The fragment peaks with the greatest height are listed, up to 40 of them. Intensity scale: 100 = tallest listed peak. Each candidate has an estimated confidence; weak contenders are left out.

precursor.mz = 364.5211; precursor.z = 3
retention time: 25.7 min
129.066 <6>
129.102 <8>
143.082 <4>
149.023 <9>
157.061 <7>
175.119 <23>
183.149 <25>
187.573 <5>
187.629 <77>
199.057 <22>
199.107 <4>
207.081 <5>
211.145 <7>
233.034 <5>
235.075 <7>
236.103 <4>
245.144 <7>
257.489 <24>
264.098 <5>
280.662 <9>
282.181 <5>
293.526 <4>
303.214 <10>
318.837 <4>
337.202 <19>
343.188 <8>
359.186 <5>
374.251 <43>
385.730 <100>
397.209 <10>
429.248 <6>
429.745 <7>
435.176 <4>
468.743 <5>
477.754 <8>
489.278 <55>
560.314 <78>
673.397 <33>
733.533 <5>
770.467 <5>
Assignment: M[Oxidation]SSPLADAKR [confident]
Mods: oxidation on M1
Elemental formula: C44H78N14O16S
Cleavages seen: 8 of 9
Protein match: Nuclear pore complex protein Nup153 (NUP153, P49790)
Observed mass: 1090.541 Da
Residues the ladder does not order: M1-S2
What each peak is: 175.12 [y1]; 183.15 [internal-PL-CO]; 187.63 [y3 2+]; 207.08 [a2]; 211.15 [internal-PL]; 235.08 [b2]; 245.14 [y4 2+]; 257.49 [y7 3+]; 280.66 [y5 2+]; 282.18 [internal-PLA]; 303.21 [y2]; 337.20 [y6 2+]; 343.19 [precursor-CH4SO 3+]; 374.25 [y3]; 385.73 [y7 2+]; 397.21 [internal-PLAD]; 429.25 [y8 2+]; 489.28 [y4]; 560.31 [y5]; 673.40 [y6]

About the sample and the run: The sample was sourced from Homo sapiens. Digest: trypsin. Fragmentation was carried out by HCD.